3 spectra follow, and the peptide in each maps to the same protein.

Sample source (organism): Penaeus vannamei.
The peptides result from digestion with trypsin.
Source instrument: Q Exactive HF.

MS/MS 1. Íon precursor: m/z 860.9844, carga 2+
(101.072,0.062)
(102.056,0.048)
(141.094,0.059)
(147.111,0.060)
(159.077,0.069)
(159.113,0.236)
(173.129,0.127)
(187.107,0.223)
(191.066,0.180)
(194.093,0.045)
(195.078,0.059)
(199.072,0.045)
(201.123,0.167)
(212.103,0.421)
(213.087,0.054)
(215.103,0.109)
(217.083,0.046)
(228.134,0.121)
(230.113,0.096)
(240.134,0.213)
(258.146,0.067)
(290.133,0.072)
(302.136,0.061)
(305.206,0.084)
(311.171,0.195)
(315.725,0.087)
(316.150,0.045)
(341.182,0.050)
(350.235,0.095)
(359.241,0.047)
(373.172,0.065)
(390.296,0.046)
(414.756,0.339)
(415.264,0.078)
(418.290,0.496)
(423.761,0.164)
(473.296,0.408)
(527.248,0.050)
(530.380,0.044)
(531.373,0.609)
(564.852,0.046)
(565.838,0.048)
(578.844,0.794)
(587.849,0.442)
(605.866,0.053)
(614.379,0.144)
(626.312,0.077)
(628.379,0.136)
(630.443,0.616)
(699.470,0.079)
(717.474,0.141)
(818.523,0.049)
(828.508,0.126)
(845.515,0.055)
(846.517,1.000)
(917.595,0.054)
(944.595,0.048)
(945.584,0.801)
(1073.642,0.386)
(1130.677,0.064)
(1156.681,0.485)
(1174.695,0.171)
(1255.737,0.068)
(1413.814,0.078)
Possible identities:
#1 [iTRAQ8plex]-LIVSEVQTVASVDG - 0.99
Peak labels: y2 191.07, y3 290.13, b1 418.29, b2 531.37, b3 630.44, b4 717.47, b5 846.52, b6 945.58, b7 1073.64, b8 1174.70, b4-H2O 699.47, b5-H2O 828.51, b8-H2O 1156.68, b9-H2O 1255.74, b11-H2O 1413.81, a1 390.30, a5 818.52, a6 917.60, internal-AS 159.08, internal-VS-CO 159.11, internal-TV-CO 173.13, internal-VS 187.11, internal-TV 201.12, internal-QT-H2O 212.10, internal-VD 215.10, internal-VQ 228.13, internal-QT 230.11, internal-VSE 316.15

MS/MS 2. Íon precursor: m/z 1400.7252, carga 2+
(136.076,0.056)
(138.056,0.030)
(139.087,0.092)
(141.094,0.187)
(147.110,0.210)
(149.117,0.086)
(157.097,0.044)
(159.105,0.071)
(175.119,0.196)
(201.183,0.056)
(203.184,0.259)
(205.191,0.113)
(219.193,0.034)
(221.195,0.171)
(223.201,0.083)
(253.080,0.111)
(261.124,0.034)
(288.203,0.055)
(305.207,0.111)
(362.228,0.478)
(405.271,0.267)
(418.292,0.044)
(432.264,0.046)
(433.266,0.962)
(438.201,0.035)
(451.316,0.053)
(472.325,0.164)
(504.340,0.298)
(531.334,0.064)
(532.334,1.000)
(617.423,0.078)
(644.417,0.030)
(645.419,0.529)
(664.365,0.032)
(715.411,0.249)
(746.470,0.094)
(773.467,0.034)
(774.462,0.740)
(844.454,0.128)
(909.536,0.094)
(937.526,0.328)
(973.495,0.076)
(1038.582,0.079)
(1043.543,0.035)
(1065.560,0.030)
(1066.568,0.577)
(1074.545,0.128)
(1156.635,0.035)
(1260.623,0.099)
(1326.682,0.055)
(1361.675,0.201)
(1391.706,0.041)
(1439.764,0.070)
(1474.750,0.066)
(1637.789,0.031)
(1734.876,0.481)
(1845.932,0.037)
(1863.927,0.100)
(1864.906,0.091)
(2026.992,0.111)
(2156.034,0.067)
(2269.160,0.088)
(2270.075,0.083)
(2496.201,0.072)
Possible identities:
#1 [iTRAQ8plex]-GAVLEYEPYITWTEEGGEAILR - 0.99
Peak labels: y1 175.12, y2 288.20, y4 472.33, y7 715.41, y8 844.45, y9 973.50, y10 1074.55, y11 1260.62, y12 1361.68, y13 1474.75, y14 1637.79, y15 1734.88, y16 1863.93, y17 2026.99, y18 2156.03, b1 362.23, b2 433.27, b3 532.33, b4 645.42, b5 774.46, b6 937.53, b7 1066.57, b9 1326.68, b10 1439.76, y16-H2O 1845.93, a2 405.27, a3 504.34, a5 746.47, a6 909.54, a7 1038.58, p-H2O++ 1391.71, internal-PY 261.12, Imm-Y 136.08

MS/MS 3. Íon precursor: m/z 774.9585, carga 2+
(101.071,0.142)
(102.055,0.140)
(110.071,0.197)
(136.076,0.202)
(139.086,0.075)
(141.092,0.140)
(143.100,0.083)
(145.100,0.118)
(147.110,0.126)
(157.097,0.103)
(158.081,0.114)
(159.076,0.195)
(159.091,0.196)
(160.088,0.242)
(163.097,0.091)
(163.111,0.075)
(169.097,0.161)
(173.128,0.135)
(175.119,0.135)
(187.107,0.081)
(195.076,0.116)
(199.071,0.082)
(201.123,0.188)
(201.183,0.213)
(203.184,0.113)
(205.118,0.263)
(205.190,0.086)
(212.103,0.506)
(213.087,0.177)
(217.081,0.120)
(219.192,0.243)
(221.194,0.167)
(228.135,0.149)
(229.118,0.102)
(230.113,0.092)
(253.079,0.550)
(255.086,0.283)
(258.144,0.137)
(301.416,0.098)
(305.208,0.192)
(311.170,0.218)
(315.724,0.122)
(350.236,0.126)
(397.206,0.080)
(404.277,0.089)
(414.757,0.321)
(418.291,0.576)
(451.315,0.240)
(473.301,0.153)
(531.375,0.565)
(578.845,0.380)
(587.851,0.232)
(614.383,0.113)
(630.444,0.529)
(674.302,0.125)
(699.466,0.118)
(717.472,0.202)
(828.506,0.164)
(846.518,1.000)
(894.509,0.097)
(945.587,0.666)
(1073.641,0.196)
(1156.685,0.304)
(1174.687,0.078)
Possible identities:
#1 [iTRAQ8plex]-LIVSEVQTVASV - 0.99
Peak labels: y2 205.12, b1 418.29, b2 531.38, b3 630.44, b4 717.47, b5 846.52, b6 945.59, b7 1073.64, b8 1174.69, y2-H2O 187.11, y3-H2O 258.14, b4-H2O 699.47, b5-H2O 828.51, b8-H2O 1156.69, Imm-Q 101.07, Imm-E 102.06, cleaved tag 305.21

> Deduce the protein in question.
Putative vanin-like protein 1 (C7M84_010295, A0A3R7Q8P6).

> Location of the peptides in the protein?
GAVLEYEPYITWTEEGGEAILR (54-75), LIVSEVQTVASV (327-338), LIVSEVQTVASVDG (327-340).

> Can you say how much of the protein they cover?
Sequence coverage: 36/532 residues, 7%.